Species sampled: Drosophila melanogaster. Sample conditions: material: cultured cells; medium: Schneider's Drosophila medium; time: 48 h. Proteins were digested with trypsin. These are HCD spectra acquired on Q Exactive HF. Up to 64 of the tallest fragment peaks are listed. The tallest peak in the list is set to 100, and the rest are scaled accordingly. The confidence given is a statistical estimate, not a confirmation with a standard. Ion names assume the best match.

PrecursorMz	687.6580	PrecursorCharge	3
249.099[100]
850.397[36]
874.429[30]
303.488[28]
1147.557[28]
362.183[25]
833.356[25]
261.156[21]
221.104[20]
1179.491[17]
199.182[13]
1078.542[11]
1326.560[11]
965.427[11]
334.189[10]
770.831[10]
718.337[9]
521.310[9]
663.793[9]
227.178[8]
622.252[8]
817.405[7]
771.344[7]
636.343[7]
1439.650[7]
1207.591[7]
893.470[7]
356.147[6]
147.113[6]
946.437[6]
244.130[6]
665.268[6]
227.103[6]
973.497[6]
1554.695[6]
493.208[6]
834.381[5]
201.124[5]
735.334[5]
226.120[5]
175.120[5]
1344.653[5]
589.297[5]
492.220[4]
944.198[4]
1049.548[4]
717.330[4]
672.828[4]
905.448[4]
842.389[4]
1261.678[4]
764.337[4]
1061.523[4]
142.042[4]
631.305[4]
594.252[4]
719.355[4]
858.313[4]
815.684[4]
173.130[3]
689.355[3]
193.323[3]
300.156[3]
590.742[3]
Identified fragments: y(1) 147.113 | y(2) 261.156 | y(4) 521.310 | y(5) 636.343 | y(9) 1078.542 | y(10) 1207.591 | y(11) 1344.653 | y(11)++ 672.828 | y(14)++ 850.397 | b(2) 249.099 | b(3) 362.183 | b(6) 717.330 | b(8)++ 492.220 | b(11) 1326.560 | b(11)++ 663.793 | b(13)++ 770.831 | y(2)-NH3 244.130 | y(9)-NH3 1061.523 | b(8)-H2O 965.427 | a(2) 221.104 | a(3) 334.189 | int(PE) 227.103 | int(PEE) 356.147 | int(PEEH) 493.208 | int(PEEHE) 622.252 | int(PEEHEL) 735.334
Proposed sequence: [-17.0265]-QHIPEEHELDDVDFINK
How sure: 0.99
Not ruled out: none in contention
Mods: cyclisation to pyroglutamate on the N-terminus
Chemical formula: C91H133N23O32
Intensity explained: 54%
Source protein: SD10334p (unc-45, Q960B1)
Location: 607-623
Taxon: Drosophila melanogaster